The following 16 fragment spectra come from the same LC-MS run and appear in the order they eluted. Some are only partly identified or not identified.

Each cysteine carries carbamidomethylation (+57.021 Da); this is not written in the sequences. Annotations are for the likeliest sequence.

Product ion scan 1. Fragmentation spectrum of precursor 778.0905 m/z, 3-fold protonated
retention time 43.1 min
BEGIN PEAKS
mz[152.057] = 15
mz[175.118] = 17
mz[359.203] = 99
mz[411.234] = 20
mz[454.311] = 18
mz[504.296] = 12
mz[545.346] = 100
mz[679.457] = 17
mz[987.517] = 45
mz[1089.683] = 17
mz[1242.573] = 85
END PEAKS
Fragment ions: y1 175.118, y3 359.203, y14 1242.573, b4 454.311, b6 679.457, b11 1089.683, b11 2+ 545.346, internal-PGAGK 411.234
Proposed peptide: RVVVPKPGAGKPSAGGSSPAGDPSR picked at isotope +1 (confidence 0.60); other (confidence 0.40)
Measured neutral mass: 2331.250 Da (M+1 peak)

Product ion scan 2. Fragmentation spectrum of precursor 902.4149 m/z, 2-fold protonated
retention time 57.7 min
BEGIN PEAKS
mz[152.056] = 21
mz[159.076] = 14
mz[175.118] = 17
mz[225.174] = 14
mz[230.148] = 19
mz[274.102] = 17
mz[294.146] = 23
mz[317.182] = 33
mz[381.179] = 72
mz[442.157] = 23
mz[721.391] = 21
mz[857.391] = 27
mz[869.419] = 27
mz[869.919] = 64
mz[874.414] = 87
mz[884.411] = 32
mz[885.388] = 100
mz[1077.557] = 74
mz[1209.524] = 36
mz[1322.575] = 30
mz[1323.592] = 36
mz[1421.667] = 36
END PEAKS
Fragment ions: y2 294.146, y3 381.179, y6 721.391, b3 274.102, b12 1323.592, y2-CH4SO 230.148, y3-CH4SO 317.182, b5-H2O 442.157
Proposed peptide: SGEN(+0.98)AEQDHLQLVSM(+15.99)K picked at isotope +1 (confidence 0.35); SGENAEQ(+0.98)DHLQLVSM(+15.99)K picked at isotope +1 (confidence 0.15); SGENAEQDHLQLVSM(+15.99)K picked at isotope +2 (confidence 0.15); other (confidence 0.35)
A deamidated peptide is hard to tell from a heavier isotope of the unmodified one.
Measured neutral mass: 1802.815 Da (M+1 peak)

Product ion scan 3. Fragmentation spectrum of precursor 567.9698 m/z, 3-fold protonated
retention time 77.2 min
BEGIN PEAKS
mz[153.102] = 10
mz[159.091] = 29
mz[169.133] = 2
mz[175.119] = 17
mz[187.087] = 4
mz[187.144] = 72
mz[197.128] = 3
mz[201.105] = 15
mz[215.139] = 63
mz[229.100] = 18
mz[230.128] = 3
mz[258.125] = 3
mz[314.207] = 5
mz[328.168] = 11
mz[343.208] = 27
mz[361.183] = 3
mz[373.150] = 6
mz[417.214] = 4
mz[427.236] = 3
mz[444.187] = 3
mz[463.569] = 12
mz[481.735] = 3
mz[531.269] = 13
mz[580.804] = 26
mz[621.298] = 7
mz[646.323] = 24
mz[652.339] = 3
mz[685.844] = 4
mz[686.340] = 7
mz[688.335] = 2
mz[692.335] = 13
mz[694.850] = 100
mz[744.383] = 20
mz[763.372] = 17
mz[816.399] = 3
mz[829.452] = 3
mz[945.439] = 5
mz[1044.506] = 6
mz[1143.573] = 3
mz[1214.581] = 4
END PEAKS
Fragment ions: y1 175.119, y3 361.183, y7 2+ 417.214, y8 2+ 481.735, y9 2+ 531.269, y10 2+ 580.804, y11 2+ 646.323, y12 2+ 694.850, y12 3+ 463.569, y13 2+ 744.383, b2 215.139, b3 314.207, y6-NH3 688.335, y7-NH3 816.399, y8-NH3 945.439, y9-NH3 1044.506, y10-NH3 1143.573, y12-H2O 2+ 685.844, y12-NH3 2+ 686.340, b2-H2O 197.128, a2 187.144, internal-PM-CO 201.105, internal-PM 229.100, internal-VPM 328.168, internal-VPMV 427.236
Proposed peptide: TLVPMVVEQTSRGER (confidence 0.99)
Calculated monoisotopic mass: 1700.8880 Da
Measured neutral mass: 1700.888 Da

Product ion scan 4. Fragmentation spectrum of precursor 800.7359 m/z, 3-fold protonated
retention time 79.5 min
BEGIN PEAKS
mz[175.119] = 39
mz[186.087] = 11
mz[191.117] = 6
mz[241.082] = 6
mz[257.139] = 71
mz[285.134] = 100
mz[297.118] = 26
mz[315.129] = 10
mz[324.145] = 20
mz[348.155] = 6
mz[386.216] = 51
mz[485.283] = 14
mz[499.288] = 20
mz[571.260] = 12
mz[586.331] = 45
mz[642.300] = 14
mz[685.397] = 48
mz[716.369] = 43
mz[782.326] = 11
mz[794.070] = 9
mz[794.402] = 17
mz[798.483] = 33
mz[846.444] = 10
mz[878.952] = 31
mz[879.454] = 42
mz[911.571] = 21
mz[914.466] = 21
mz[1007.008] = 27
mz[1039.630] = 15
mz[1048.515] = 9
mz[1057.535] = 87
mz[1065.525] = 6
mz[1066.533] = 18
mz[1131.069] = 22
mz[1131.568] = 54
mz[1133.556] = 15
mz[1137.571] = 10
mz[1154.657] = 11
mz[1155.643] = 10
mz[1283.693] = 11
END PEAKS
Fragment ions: y1 175.119, y11 1133.556, y14 2+ 716.369, y17 2+ 878.952, y18 2+ 914.466, y20 2+ 1007.008, y21 2+ 1057.535, y22 2+ 1131.069, b2 285.134, b5 571.260, b6 642.300, a2 257.139, prec-H2O 3+ 794.070, internal-GQ 186.087, internal-AFE 348.155, prec-H2O 3+ isotope 794.402, y17 2+ isotope 879.454, y22 2+ isotope 1131.568
Proposed peptide: HFTGQAPIDAARPGEVSAAAFER picked at isotope +2 (confidence 0.90)
Calculated monoisotopic mass: 2397.1826 Da
Measured neutral mass: 2399.186 Da (M+2 peak)

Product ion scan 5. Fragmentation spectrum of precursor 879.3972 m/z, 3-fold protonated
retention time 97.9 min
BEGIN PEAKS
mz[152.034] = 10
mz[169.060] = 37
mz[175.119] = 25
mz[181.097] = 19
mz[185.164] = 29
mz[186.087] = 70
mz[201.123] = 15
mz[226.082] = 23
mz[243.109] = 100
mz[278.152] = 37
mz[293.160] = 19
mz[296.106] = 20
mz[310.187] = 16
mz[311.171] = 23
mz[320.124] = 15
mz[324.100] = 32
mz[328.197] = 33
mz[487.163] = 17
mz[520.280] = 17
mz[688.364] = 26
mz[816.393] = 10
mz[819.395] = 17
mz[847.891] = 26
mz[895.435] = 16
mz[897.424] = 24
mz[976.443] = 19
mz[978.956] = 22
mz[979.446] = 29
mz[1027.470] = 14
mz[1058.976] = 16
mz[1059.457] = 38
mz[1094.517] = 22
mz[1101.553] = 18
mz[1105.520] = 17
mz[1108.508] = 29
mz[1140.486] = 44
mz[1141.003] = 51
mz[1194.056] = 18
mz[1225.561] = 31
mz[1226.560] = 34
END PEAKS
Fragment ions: y2 278.152, y4 520.280, y7 819.395, y14 2+ 847.891, y15 2+ 897.424, y16 2+ 978.956, y17 2+ 1058.976, y20 2+ 1225.561, b2 186.087, b3 243.109, b2-NH3 169.060, b3-NH3 226.082, internal-VT 201.123, internal-YC-CO 296.106, internal-YC 324.100, internal-YCY 487.163
Proposed peptide: GQGIYCYVTLM(+15.99)NDREPSDELMK picked at isotope +1 (confidence 0.90)
Calculated monoisotopic mass: 2634.1764 Da
Measured neutral mass: 2635.170 Da (M+1 peak)

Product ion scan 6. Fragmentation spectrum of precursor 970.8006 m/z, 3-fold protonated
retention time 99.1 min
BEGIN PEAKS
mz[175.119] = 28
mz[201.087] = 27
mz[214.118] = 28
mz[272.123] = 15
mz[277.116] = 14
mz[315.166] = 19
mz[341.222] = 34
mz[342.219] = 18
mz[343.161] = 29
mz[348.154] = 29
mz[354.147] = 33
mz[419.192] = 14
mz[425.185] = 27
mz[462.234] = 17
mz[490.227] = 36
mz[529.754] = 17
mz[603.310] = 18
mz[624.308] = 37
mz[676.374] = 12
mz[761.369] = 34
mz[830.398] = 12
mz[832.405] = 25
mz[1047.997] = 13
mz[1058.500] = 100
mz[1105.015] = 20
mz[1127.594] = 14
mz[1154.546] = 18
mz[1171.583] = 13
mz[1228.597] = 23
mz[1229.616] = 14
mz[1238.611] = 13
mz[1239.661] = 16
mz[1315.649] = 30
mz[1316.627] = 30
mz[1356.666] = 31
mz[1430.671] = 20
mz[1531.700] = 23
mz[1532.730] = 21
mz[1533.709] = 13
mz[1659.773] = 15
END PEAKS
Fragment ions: y1 175.119, y5 624.308, y6 761.369, y7 832.405, y9 1058.500, y9 2+ 529.754, y10 1171.583, y11 1228.597, y12 1315.649, y13 1430.671, y14 1531.700, y15 1659.773, y15 2+ 830.398, y20 2+ 1105.015, y21 2+ 1154.546, b3 214.118, b4 343.161, b5 490.227, b6 603.310, a4 315.166, a5 462.234, internal-AE 201.087, internal-AAE 272.123, internal-EF 277.116, internal-AEF 348.154, internal-AAEF 419.192
Proposed peptide: AAAEFIVN(+0.98)GTYLQTDSGLPEAHGQTYR (confidence 0.90)
Calculated monoisotopic mass: 2909.3832 Da
Measured neutral mass: 2909.380 Da

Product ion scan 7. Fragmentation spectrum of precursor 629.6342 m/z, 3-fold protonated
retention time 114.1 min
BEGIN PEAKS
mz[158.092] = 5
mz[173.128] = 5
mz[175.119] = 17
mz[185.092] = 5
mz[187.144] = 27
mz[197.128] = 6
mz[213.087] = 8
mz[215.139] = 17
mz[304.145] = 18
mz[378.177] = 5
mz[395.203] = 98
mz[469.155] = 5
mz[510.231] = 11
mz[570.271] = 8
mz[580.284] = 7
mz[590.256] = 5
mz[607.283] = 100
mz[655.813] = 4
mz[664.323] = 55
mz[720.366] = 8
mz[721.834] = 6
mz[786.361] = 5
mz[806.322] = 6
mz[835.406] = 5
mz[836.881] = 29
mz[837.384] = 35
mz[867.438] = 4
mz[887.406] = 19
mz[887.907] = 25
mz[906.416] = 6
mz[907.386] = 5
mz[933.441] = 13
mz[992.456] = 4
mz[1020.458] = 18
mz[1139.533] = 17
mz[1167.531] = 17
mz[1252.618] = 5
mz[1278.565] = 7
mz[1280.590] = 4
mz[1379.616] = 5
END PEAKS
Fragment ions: y1 175.119, y3 395.203, y4 510.231, y5 607.283, y5 2+ 304.145, y6 720.366, y7 867.438, y12 2+ 721.834, y13 2+ 786.361, y14 2+ 836.881, y15 2+ 887.406, b2 215.139, b8 906.416, b9 1020.458, b10 1167.531, y1-NH3 158.092, y3-NH3 378.177, y5-NH3 590.256, b2-H2O 197.128, a2 187.144, a10 1139.533, internal-PD-CO 185.092, internal-PD 213.087, internal-TTED(+21.98) 469.155, y14 2+ isotope 837.384, y15 2+ isotope 887.907
Proposed peptide: ITTEDPLNNFIPDYGR + a sodium ion in place of a proton (+21.982 Da) (site open) (confidence 0.90)
Measured neutral mass: 1885.881 Da

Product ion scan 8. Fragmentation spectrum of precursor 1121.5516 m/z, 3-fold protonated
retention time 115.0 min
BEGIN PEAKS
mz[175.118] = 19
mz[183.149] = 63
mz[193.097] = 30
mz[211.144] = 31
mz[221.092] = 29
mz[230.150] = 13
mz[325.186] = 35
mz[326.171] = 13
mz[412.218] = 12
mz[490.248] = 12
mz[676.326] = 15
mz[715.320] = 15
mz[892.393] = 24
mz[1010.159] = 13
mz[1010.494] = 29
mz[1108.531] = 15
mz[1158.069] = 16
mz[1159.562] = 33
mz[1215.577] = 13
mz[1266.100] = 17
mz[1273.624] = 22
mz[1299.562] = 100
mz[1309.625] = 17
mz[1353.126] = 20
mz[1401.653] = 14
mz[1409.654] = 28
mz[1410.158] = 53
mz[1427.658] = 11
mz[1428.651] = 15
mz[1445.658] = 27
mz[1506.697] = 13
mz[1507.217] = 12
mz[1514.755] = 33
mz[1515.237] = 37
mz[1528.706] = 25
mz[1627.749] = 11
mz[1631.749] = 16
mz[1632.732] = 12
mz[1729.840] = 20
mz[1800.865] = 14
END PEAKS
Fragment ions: y1 175.118, y5 715.320, y11 1299.562, y12 1427.658, y13 1528.706, y14 1627.749, y20 2+ 1108.531, y21 2+ 1158.069, y22 2+ 1215.577, y23 2+ 1266.100, y24 2+ 1309.625, y25 2+ 1353.126, y26 2+ 1410.158, y28 2+ 1515.237, b2 221.092, y12-H2O 1409.654, y26-NH3 2+ 1401.653, y28-NH3 2+ 1506.697, a2 193.097, internal-IP-CO 183.149, internal-IP 211.144, internal-TK 230.150, internal-PIN 325.186, internal-PINS 412.218, y12 isotope 1428.651
Proposed peptide: GYIPINSSTDVN(+0.98)STLATVTKPNQSASFMMMR (confidence 0.90)
Calculated monoisotopic mass: 3361.5992 Da
Measured neutral mass: 3361.633 Da

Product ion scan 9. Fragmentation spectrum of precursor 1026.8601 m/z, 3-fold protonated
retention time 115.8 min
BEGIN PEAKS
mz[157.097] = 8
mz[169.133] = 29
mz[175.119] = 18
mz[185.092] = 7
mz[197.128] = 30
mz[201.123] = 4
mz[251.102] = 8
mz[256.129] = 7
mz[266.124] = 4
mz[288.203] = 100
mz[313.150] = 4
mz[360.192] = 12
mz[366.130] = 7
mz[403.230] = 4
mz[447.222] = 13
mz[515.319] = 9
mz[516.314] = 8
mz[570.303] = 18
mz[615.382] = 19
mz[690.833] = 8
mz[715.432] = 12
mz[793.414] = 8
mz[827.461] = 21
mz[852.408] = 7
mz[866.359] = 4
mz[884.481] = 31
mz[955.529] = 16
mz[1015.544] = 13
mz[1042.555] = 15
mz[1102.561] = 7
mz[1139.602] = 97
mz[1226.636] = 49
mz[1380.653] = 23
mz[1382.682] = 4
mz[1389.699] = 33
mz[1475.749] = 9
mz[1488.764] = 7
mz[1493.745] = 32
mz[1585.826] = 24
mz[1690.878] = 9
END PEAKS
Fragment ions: y1 175.119, y2 288.203, y3 403.230, y4 516.314, y5 615.382, y7 827.461, y8 884.481, y9 955.529, y10 1042.555, y11 1139.602, y11 2+ 570.303, y12 1226.636, y13 1389.699, y14 1488.764, y15 1585.826, y15 2+ 793.414, y28 2+ 1475.749, b5 515.319, b7 715.432, b10 1015.544, b11 1102.561, b13 1380.653, b13 2+ 690.833, b14 1493.745, internal-SP-CO 157.097, internal-PV-CO 169.133, internal-SP 185.092, internal-PV 197.128, internal-LS 201.123, internal-SY 251.102, internal-PSA 256.129, internal-PSAG 313.150, internal-PVY 360.192, internal-SYD 366.130, internal-PVYS 447.222
Proposed peptide: KTATLSLN(+0.98)GQSYDLPVYSPSAGPDVIDIR (confidence 0.90); KTATLSLNGQ(+0.98)SYDLPVYSPSAGPDVIDIR (confidence 0.05)
These differ only in where the modification sits.
Calculated monoisotopic mass: 3077.5557 Da
Measured neutral mass: 3077.558 Da

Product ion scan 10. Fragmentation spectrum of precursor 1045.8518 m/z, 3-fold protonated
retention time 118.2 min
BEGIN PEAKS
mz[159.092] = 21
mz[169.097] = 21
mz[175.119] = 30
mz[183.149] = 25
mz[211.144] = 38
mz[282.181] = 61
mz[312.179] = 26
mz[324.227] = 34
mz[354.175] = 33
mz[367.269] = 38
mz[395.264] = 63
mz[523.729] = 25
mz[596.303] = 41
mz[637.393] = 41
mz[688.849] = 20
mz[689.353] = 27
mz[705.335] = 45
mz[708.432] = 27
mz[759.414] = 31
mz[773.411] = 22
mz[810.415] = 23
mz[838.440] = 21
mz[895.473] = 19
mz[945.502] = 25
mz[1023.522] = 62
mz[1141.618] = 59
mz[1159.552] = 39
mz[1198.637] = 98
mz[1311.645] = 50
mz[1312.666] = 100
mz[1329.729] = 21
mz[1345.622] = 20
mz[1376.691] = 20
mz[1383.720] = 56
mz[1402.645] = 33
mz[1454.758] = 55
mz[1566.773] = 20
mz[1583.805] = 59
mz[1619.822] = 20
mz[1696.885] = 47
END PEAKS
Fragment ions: y6 705.335, y9 2+ 523.729, y10 1159.552, y11 1345.622, y12 1402.645, b9 1023.522, b13 1376.691, b13 2+ 688.849, W immonium 159.092, b13 2+ isotope 689.353
Proposed peptide: NAPDQVRLEPGAQIEIGWLPEDCRALDA picked at isotope +2 (confidence 0.90)
Calculated monoisotopic mass: 3132.5298 Da
Measured neutral mass: 3134.534 Da (M+2 peak)

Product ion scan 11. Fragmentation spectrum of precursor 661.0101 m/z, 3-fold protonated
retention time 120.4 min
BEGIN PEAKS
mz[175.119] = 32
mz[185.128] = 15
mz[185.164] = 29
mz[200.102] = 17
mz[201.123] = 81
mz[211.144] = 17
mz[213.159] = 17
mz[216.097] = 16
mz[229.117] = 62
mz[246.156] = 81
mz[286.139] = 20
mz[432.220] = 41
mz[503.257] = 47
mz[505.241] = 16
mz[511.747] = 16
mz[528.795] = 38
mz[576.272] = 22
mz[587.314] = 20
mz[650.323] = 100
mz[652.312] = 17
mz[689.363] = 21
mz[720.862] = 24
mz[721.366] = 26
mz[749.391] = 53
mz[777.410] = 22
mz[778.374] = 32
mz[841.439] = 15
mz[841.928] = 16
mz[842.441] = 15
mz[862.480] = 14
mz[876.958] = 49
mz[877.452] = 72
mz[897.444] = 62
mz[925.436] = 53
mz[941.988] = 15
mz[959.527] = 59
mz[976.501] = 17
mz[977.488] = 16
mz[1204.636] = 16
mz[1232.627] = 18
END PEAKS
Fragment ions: none
Proposed peptide: not identified
Measured neutral mass: 1980.008 Da

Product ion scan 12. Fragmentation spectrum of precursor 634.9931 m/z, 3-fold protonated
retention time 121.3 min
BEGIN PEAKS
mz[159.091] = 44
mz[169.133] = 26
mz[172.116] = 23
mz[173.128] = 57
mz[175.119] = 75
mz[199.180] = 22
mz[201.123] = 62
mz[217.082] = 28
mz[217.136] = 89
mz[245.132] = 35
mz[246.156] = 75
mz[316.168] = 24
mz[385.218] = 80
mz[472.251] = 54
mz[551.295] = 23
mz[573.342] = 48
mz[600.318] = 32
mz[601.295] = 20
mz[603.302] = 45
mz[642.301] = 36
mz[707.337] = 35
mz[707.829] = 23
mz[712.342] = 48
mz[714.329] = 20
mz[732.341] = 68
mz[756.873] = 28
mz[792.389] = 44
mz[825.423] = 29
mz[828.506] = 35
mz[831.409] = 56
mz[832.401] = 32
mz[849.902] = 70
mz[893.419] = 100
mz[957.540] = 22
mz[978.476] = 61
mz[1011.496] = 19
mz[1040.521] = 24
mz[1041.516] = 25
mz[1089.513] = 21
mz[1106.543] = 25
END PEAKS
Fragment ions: y1 175.119, y4 603.302, y5 732.341, y6 831.409, y7 978.476, y8 1106.543, b2 245.132, b3 316.168, b7 600.318, y5-H2O 714.329, y8-NH3 1089.513, a2 217.136, W immonium 159.091
Proposed peptide: MIAAVGGPVQFVENWQR picked at isotope +1 (confidence 0.99)
Calculated monoisotopic mass: 1900.9618 Da
Measured neutral mass: 1901.957 Da (M+1 peak)

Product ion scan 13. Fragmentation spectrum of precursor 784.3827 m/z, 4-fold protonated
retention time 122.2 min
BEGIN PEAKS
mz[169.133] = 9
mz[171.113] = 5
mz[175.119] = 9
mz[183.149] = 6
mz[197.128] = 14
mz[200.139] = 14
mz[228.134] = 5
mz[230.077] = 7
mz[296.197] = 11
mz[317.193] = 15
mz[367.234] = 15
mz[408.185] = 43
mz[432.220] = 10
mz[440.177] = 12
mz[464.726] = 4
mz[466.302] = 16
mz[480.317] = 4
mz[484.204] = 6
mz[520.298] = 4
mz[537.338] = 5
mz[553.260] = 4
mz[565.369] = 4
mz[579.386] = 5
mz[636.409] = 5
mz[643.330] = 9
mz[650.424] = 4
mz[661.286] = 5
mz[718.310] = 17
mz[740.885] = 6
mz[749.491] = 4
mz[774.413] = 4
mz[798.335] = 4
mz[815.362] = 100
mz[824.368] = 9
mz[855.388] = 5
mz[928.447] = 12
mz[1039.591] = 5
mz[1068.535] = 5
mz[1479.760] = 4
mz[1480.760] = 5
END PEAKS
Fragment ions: y1 175.119, y3 317.193, y4 432.220, y6 661.286, y7 718.310, y8 815.362, y8 2+ 408.185, y9 928.447, y9 2+ 464.726, y16 2+ 855.388, b2 171.113, b5 480.317, b6 579.386, b7 650.424, b8 749.491, y8-NH3 798.335, internal-PV-CO 169.133, internal-PV 197.128, internal-ND 230.077, internal-PVV 296.197, internal-GIPV 367.234, internal-PVVAV 466.302, internal-PVVAVV 565.369
Proposed peptide: LGIPVVAVVDTNCSPDGVDYIIPGNDDAAR and a sodium ion in place of a proton (+21.982 Da), position not fixed by the fragments (confidence 0.40); other (confidence 0.60)
Measured neutral mass: 3133.502 Da

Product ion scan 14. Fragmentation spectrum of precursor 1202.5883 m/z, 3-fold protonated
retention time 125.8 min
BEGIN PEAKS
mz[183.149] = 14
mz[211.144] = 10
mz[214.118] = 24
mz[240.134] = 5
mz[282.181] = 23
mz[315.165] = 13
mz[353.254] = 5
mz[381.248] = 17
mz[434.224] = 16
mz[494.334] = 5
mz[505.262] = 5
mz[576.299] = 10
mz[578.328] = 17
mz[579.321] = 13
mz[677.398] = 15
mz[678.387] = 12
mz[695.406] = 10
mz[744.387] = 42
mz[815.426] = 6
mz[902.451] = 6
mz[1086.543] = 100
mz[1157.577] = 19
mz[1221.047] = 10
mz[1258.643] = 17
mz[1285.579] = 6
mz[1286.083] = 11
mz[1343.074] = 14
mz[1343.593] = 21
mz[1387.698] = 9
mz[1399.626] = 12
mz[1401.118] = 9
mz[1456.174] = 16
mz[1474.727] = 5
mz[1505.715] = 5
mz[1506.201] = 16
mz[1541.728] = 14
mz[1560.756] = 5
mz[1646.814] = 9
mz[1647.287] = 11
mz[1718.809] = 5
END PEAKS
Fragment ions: y4 434.224, y5 505.262, y6 576.299, y8 744.387, y9 815.426, y10 902.451, y12 1086.543, y13 1157.577, y14 1258.643, y18 1560.756, y20 1718.809, y28 2+ 1221.047, y29 2+ 1285.579, y30 2+ 1343.074, y31 2+ 1399.626, y32 2+ 1456.174, y33 2+ 1505.715, b2 214.118, b3 315.165, b7 695.406, b6-H2O 578.328, b6-NH3 579.321, b7-H2O 677.398, b7-NH3 678.387, internal-PI-CO 183.149, internal-PI 211.144, internal-APA 240.134, internal-PIA 282.181, internal-PIAV 381.248, internal-PIAVL 494.334, y29 2+ isotope 1286.083
Proposed peptide: VNTPIAVLLDEGESAGDIASASSGATAPSSAPAAASAEK + a sodium ion in place of a proton (+21.982 Da) (site open) (confidence 0.90)
Measured neutral mass: 3604.743 Da

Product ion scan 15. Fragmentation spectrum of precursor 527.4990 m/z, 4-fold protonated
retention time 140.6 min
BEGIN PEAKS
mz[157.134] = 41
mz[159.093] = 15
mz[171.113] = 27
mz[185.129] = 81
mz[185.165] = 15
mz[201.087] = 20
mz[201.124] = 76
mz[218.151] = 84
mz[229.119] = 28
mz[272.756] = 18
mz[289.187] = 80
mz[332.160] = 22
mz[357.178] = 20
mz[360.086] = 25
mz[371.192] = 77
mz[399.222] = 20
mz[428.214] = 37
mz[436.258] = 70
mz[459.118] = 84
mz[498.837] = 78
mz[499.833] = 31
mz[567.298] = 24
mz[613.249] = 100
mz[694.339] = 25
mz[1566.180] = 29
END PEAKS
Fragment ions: y2 218.151, y3 289.187, b7 2+ 357.178, y2-NH3 201.124, b6-H2O 567.298
Proposed peptide: NGDGKIQYYNDKSDAM(+15.99)AAK picked at isotope +2 (confidence 0.45); other (confidence 0.55)
Measured neutral mass: 2105.967 Da (M+2 peak)

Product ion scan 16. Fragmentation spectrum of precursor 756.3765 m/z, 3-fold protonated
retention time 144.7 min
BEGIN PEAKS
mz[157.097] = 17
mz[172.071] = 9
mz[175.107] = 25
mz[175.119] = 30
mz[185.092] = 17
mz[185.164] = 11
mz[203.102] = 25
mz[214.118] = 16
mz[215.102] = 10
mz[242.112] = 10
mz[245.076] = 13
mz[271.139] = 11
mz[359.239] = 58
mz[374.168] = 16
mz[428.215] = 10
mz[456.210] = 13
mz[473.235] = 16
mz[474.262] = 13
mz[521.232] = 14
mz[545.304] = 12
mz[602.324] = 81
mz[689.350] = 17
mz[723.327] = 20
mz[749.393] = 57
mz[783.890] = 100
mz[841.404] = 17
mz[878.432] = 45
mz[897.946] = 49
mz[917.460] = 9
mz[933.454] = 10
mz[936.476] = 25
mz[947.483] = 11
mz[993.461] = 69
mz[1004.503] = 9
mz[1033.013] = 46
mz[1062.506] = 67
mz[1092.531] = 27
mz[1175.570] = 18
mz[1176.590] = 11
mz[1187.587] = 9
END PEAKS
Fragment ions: y1 175.119, y3 359.239, y4 474.262, y5 545.304, y6 602.324, y7 749.393, y8 878.432, y9 993.461, y10 1092.531, y15 2+ 841.404, y16 2+ 897.946, y17 2+ 947.483, y18 2+ 1004.503, y19 2+ 1033.013, b2 203.102, b4 374.168, b5 473.235, b7 723.327, b10 1062.506, b2-H2O 185.092, b3-H2O 242.112, b5-NH3 456.210, a2 175.107, internal-GN 172.071, internal-NV 214.118, internal-VD 215.102, internal-DE 245.076, internal-GNV 271.139
Proposed peptide: TTGNVIDPLEIVDEFGADALR, carrying a sodium ion in place of a proton (+21.982 Da) at an undetermined site (confidence 0.90)
Measured neutral mass: 2266.108 Da

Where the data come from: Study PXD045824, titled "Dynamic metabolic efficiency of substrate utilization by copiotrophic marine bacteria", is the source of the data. Species listed for the study: Alteromonas macleodii and Ruegeria pomeroyi DSS-3. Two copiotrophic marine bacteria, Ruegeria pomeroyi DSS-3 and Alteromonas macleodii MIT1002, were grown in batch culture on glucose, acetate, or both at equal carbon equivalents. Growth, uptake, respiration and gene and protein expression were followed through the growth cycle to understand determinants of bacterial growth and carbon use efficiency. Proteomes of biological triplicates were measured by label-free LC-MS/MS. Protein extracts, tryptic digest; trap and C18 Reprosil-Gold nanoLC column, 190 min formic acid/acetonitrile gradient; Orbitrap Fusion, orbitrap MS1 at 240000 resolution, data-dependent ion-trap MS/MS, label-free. Sample conditions: strain: DSS-3; material: cells; medium: acetate. Cleaved with trypsin. Measured on Orbitrap Fusion.